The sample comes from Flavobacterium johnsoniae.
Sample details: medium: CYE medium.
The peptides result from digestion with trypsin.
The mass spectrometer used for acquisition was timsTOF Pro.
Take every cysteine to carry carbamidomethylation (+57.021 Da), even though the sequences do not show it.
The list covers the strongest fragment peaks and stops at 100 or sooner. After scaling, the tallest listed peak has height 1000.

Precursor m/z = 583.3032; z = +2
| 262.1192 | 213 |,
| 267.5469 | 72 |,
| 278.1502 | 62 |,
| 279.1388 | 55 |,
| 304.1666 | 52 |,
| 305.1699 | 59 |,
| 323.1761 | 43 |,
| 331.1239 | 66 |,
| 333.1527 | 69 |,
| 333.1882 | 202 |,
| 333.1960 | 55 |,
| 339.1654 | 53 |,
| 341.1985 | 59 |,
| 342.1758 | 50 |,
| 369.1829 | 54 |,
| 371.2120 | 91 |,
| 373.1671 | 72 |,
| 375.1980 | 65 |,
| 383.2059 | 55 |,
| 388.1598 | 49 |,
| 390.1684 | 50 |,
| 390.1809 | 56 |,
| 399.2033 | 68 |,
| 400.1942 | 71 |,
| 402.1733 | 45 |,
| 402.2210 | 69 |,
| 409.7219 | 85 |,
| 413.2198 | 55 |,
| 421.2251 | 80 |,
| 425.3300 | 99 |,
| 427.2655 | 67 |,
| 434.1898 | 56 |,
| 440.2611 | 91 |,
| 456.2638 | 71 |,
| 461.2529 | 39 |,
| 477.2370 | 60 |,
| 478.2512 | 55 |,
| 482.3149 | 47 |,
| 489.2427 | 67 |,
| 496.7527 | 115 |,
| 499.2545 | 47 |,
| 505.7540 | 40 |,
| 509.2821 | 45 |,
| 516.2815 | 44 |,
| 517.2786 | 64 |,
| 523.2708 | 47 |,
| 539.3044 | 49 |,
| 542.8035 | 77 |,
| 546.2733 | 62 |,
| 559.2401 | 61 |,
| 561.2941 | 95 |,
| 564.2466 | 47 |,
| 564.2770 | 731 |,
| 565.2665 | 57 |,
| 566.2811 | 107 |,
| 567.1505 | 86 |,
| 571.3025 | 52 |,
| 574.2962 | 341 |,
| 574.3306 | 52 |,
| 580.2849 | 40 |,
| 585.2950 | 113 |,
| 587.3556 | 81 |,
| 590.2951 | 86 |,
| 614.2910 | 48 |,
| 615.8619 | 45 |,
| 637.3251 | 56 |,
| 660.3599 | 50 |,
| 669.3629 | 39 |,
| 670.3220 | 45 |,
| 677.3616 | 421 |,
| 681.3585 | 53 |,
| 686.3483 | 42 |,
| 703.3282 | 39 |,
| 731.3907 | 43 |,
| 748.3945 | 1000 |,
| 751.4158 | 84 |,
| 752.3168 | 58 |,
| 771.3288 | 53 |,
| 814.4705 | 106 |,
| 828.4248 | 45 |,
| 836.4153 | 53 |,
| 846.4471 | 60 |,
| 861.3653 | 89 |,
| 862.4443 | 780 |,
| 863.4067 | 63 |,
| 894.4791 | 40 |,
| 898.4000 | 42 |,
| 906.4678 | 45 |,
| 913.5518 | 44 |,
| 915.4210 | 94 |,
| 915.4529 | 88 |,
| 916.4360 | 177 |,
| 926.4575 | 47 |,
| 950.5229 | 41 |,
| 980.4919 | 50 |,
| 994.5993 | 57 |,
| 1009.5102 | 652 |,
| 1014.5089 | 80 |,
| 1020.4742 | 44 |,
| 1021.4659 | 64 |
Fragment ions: y2 +WK at 333.1960; y4 +GS at 477.2370; y5 +S at 564.2770; y6 +I at 677.3616; y7 +A at 748.3945; y8 +N at 862.4443; y9 +F at 1009.5102; b3 +GVF at 304.1666; b5 +NA at 489.2427; y3-H2O at 402.2210; y5-H2O at 546.2733; y9-NH3++ at 496.7527; b4-H2O at 400.1942; b6-NH3 at 585.2950; a5 at 461.2529; precursor-H2O++ at 574.2962; int FN at 262.1192; int FNA at 333.1527
Proposed sequence: GVFNAISGSWK
Confidence: 99%
Chemical formula: C54H80N14O15
Theoretical neutral mass: 1164.5928 Da
Mass error: -0.8 ppm
Explained intensity: 49%
Bonds covered: 7 of 10
Precursor neutral mass: 1164.592 Da